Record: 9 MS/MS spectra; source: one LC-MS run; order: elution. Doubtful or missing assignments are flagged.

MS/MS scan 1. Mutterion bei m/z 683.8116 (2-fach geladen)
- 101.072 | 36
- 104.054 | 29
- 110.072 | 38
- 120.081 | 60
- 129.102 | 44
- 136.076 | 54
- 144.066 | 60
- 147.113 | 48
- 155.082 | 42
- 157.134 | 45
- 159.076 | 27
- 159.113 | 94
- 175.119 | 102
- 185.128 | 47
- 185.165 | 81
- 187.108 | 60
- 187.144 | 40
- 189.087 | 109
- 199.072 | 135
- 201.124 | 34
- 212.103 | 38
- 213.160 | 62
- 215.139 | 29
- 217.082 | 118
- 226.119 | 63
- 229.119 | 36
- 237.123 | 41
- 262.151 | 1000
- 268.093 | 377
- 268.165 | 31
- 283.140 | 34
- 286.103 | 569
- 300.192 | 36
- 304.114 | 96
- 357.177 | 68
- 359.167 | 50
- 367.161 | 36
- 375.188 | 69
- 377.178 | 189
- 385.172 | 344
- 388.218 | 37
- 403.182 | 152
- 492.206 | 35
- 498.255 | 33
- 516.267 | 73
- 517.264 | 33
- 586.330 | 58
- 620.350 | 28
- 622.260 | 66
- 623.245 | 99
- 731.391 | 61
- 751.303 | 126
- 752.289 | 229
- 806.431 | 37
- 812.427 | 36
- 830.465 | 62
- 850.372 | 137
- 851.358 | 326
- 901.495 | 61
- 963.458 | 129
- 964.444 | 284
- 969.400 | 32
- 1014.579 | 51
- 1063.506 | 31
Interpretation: DTSVIVEMDN[Deamidated]SR (99%)
Monoisotopic mass: 1365.6082 Da
Peak annotations:
y2+ 262.151
b3-H2O+ 286.103
b4-H2O+ 385.172
y7+ 851.358
y8+ 964.444
y6+ 752.289
y3+ 377.178
b4+ 403.182
b2-H2O+ 199.072
b2+ 217.082
a2+ 189.087
y1+ 175.119
y5+ 623.245
b3+ 304.114
int SV-CO 159.113
int VI-CO 185.165
b5+ 516.267
a4+ 375.188
int VI 213.160
int SV 187.108
y3-H2O+ 359.167
int SVI 300.192
int VE 229.119
y4+ 492.206
int VE-CO 201.124
b5-H2O+ 498.255
y9+ 1063.506
immonium M 104.054

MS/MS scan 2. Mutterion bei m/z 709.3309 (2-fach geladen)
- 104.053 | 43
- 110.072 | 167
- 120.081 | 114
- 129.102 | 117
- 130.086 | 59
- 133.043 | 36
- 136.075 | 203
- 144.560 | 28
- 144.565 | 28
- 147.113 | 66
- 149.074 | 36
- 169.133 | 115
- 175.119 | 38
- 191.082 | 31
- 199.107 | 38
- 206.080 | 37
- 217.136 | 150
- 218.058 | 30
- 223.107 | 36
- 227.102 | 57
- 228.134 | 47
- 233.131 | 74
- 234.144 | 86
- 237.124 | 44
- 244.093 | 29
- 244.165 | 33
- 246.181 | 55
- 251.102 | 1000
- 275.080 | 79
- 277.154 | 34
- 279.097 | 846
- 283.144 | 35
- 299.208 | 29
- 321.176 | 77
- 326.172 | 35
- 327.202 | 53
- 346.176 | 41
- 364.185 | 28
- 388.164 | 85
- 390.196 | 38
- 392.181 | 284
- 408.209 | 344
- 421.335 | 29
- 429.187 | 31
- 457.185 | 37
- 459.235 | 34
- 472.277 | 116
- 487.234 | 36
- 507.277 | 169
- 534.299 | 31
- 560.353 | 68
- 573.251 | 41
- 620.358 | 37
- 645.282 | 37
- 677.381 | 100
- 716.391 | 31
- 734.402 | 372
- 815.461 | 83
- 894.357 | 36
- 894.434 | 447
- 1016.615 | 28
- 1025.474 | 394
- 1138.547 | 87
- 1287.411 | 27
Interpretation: DYIMC[Carbamidomethyl]GGLVSSSK picked at isotope +1 (99%)
Monoisotopic mass: 1415.6425 Da
Protein's organism: Dicentrarchus labrax
Peak annotations:
a2+ 251.102
b2+ 279.097
y9+ 894.434
y10+ 1025.474
y8+ 734.402
y4+ 408.209
b3+ 392.181
immonium Y 136.075
y5+ 507.277
y1-H2O+ 129.102
y7+ 677.381
y11+ 1138.547
y2+ 234.144
int C[Carbamidomethyl]GGL 388.164
int C[Carbamidomethyl]GG 275.080
y3+ 321.176
y1+ 147.113
y1-NH3+ 130.086
int GGLV 327.202
int GGL 228.134
immonium M 104.053
y4-H2O+ 390.196
y6+ 620.358
immonium C(cam) 133.043
int YI 277.154
y8-H2O+ 716.391
int C[Carbamidomethyl]G 218.058
a3+ 364.185

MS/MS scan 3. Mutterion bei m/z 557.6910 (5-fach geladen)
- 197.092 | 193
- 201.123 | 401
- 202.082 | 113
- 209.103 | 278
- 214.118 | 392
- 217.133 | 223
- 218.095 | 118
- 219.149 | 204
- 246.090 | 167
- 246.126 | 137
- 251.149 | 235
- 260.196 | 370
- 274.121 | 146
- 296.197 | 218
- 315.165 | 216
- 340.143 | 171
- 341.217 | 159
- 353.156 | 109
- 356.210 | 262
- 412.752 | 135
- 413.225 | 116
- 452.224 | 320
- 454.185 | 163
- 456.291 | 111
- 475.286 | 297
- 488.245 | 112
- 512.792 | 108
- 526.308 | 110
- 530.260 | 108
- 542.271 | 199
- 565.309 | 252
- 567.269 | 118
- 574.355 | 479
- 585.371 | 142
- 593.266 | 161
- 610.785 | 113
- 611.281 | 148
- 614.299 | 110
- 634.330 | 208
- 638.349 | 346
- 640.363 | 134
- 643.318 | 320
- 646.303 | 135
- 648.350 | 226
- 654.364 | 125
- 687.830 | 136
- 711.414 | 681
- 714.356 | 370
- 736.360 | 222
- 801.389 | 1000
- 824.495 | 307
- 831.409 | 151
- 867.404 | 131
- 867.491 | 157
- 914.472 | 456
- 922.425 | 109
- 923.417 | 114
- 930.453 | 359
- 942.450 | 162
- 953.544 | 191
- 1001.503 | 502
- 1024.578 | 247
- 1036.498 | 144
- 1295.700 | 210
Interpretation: VNMAHLC[Carbamidomethyl]IVGSHAVN[Deamidated]GVAEIHSNIIK (85%)
Monoisotopic mass: 2783.4211 Da
Protein's organism: Dicentrarchus labrax
Peak annotations:
y6+ 711.414
y5+ 574.355
b2+ 214.118
y2+ 260.196
int IHSN 452.224
y7+ 824.495
y6++ 356.210
y9+ 1024.578
y12++ 648.350
b14-H2O++ 736.360
int SNI 315.165
y12+ 1295.700
b2-NH3+ 197.092
y8+ 953.544
int MAH 340.143
int NMAH 454.185
int NII 341.217
y7++ 412.752
b8-NH3+ 922.425
int GSHA 353.156
y9++ 512.792

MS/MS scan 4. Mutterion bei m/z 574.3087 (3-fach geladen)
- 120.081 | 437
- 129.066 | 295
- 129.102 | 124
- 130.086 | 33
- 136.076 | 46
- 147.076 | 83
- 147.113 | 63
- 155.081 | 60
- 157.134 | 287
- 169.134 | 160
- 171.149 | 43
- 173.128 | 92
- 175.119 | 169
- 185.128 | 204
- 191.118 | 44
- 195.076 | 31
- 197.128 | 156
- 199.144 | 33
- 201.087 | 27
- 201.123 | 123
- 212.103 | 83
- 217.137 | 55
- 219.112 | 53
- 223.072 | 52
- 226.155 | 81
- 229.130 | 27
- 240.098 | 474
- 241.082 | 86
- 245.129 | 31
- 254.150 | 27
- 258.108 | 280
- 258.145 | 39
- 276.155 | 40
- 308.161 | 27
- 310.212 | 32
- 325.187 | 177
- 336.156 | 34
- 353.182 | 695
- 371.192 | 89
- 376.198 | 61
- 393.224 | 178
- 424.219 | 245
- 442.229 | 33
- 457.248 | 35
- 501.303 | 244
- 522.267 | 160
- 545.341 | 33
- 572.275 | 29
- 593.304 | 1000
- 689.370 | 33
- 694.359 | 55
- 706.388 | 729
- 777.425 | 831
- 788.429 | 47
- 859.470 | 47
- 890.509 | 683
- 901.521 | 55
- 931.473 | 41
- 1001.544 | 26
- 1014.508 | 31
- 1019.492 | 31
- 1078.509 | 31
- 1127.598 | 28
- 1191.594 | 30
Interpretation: SLVPGVFC[Carbamidomethyl]AGADLKER picked at isotope +2 (40%)
Peak annotations:
immonium F 120.081
y1+ 175.119
b2+ 201.123
a2+ 173.128
y7+ 788.429
y8+ 859.470
b9+ 931.473
y4+ 545.341
y9+ 1019.492

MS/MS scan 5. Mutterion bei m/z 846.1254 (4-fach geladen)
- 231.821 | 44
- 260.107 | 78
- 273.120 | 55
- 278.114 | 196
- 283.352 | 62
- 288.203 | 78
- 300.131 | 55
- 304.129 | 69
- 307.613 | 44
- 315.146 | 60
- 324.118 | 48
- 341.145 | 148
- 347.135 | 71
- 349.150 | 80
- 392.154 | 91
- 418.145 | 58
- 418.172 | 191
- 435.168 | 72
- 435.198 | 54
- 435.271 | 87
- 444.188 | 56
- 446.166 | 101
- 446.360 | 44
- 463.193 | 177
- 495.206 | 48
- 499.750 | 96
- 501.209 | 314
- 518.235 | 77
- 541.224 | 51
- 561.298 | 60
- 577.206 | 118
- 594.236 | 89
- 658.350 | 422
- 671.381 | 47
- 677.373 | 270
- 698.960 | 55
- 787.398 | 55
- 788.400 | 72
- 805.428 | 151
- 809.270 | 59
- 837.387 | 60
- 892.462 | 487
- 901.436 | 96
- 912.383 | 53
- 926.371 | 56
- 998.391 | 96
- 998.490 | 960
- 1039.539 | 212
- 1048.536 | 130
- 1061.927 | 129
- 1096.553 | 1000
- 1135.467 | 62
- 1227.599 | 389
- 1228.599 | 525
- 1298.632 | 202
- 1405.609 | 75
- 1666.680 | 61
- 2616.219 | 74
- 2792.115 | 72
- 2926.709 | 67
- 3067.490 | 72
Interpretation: GAMMGC[Carbamidomethyl]SNPHPHC[Carbamidomethyl]QVWASNFLPNEPALSDR picked at isotope +1 (90%)
Monoisotopic mass: 3379.4743 Da
Protein's organism: Dicentrarchus labrax
Peak annotations:
y9+ 998.490
y6+ 658.350
int PNE 341.145
b19++ 1061.927
y9++ 499.750
y8+ 901.436
int SNF 349.150
b3+ 260.107
y7+ isotope 788.400
b20++ 1135.467
y5+ 561.298
b8+ 809.270
y2-NH3+ 273.120
y7+ 787.398

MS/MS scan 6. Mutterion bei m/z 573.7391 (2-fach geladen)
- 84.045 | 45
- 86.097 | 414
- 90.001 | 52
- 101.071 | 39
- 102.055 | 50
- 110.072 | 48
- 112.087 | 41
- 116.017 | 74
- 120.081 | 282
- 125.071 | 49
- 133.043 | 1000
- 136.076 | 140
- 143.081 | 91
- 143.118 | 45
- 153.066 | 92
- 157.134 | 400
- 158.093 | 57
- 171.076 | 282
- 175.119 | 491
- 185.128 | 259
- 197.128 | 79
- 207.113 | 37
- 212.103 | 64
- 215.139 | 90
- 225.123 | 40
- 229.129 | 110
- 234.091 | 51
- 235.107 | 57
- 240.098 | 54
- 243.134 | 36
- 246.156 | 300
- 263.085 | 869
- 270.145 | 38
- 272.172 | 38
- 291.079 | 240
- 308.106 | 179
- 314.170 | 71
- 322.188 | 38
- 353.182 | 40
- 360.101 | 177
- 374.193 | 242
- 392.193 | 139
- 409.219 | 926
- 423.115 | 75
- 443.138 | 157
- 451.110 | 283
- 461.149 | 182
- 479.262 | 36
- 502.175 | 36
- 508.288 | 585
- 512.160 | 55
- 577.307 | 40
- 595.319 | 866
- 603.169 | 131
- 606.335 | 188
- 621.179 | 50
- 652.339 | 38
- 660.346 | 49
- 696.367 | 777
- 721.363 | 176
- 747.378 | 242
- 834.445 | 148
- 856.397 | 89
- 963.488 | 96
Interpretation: C[Pyro-carbamidomethyl]FC[Carbamidomethyl]TSVYAR (75%)
Peak annotations:
immonium C(cam) 133.043
y3+ 409.219
a2+ 263.085
y5+ 595.319
y6+ 696.367
y4+ 508.288
y1+ 175.119
y2+ 246.156
b3+ 451.110
immonium F 120.081
b2+ 291.079
int FC[Carbamidomethyl] 308.106
immonium Y 136.076
y3-NH3+ 392.193
y2-NH3+ 229.129
y7+ 856.397
a3+ 423.115
a1+ 116.017
y1-NH3+ 158.093
int YA 235.107
b5-H2O+ 621.179
immonium R-NH3 112.087
y5-H2O+ 577.307
int YA-CO 207.113

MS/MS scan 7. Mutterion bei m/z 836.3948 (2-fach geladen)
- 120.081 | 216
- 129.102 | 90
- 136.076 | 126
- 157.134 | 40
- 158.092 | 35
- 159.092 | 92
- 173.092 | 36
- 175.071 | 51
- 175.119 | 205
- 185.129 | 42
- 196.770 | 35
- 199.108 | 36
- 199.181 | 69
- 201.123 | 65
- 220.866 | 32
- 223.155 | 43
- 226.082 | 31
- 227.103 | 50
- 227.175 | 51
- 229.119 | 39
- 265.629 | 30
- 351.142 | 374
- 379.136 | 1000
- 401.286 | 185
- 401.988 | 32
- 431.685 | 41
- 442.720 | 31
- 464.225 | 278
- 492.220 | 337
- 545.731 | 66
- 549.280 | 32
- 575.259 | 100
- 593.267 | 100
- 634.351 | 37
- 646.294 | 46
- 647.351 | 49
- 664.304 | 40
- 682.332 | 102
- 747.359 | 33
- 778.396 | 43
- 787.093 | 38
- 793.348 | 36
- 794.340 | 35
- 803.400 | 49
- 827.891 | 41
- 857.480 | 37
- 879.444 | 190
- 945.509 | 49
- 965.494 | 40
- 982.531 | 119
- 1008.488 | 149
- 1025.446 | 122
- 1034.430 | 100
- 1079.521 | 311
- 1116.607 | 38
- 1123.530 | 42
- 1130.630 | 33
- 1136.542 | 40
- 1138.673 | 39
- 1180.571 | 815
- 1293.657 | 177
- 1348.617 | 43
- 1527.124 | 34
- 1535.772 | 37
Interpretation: SN[Ammonia-loss]GHITAETMMDILR (70%)
Peak annotations:
b4+ 379.136
y10+ 1180.571
a4+ 351.142
b5+ 492.220
y9+ 1079.521
a5+ 464.225
y1+ 175.119
y7+ 879.444
y3+ 401.286
y11+ 1293.657
y8+ 1008.488
b6+ 593.267
b6-H2O+ 575.259
int IL-CO 199.181
int DI-CO 201.123
int IL 227.175
y5+ 647.351
b7-H2O+ 646.294
y6+ 778.396
b7+ 664.304
int DI 229.119
b8+ 793.348
int TA 173.092
y1-NH3+ 158.092

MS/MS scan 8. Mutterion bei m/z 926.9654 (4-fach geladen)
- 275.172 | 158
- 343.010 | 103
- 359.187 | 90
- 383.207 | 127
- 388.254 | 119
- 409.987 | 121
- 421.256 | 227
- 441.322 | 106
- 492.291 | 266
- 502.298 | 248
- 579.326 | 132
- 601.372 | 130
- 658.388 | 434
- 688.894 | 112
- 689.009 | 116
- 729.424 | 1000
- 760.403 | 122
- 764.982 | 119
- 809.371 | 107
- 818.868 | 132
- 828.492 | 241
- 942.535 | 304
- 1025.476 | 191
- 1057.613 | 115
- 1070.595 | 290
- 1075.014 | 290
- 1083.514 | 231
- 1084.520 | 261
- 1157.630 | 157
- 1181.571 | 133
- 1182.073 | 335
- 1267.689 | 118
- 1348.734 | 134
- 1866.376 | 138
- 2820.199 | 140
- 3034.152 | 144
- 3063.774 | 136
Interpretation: LGIHASSFN[Deamidated]GWVLGEHGDTSVPVWSGANVAGVNLQK (90%)
Monoisotopic mass: 3703.8383 Da
Protein's organism: Dicentrarchus labrax
Peak annotations:
y7+ 729.424
y6+ 658.388
b23++ isotope 1182.073
y9+ 942.535
y11+ 1070.595
b5+ 492.291
y4+ 502.298
y8+ 828.492
b21++ 1083.514
b4+ 421.256
b20-NH3++ 1025.476
y2+ 275.172
y12+ 1157.630
b23++ 1181.571
b6+ 579.326
y5+ 601.372
int PVW 383.207
y3+ 388.254

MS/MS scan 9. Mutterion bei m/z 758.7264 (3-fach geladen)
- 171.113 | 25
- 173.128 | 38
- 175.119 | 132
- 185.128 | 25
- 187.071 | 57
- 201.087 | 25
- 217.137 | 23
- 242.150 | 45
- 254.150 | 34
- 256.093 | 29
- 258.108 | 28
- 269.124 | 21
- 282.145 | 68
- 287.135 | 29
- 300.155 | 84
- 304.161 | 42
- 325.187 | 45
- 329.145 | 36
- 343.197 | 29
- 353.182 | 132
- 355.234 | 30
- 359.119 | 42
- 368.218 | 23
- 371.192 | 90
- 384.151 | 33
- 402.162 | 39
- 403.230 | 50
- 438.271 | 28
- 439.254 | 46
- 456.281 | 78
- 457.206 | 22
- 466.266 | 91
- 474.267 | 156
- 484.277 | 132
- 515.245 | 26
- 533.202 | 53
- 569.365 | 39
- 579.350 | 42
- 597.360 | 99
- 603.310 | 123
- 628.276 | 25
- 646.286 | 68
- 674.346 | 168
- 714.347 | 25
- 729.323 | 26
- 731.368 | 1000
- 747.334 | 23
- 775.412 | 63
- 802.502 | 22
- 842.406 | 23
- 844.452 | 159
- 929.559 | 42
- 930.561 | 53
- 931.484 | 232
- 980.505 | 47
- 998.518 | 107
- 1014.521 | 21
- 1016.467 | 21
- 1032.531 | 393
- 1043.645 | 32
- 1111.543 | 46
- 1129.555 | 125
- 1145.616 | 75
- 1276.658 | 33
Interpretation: EGLALIN[Deamidated]GTQMITSLGAEAVER (95%)
Monoisotopic mass: 2273.1573 Da
Protein's organism: Dicentrarchus labrax
Peak annotations:
y7+ 731.368
y10+ 1032.531
y9+ 931.484
y6+ 674.346
y8+ 844.452
y4+ 474.267
y1+ 175.119
b4-H2O+ 353.182
b5+ 484.277
b11+ 1129.555
y5+ 603.310
b10+ 998.518
b6+ 597.360
b5-H2O+ 466.266
b4+ 371.192
b3+ 300.155
a5+ 456.281
y11+ 1145.616
b3-H2O+ 282.145
b2+ 187.071
y3+ 403.230
b10-H2O+ 980.505
b11-H2O+ 1111.543
int GLA 242.150
b6-H2O+ 579.350
y2+ 304.161
a6+ 569.365
int N[Deamidated]GTQ 402.162
int GAEA 329.145
y12+ 1276.658
int GLAL 355.234
a4+ 343.197
y2-NH3+ 287.135
int GAE 258.108
int AE 201.087
int LA 185.128
y7-NH3+ 714.347
int GL 171.113
y10-H2O+ 1014.521

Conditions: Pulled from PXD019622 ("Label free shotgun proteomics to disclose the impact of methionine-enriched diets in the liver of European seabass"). Origin (species): Dicentrarchus labrax. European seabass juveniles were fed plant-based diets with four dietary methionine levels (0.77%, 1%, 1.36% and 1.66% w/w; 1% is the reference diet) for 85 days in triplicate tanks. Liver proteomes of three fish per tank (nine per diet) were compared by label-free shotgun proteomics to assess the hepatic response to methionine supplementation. Sample details: material: liver; time: 85 days of feeding. The proteins had been digested by trypsin. Data acquired on Q Exactive.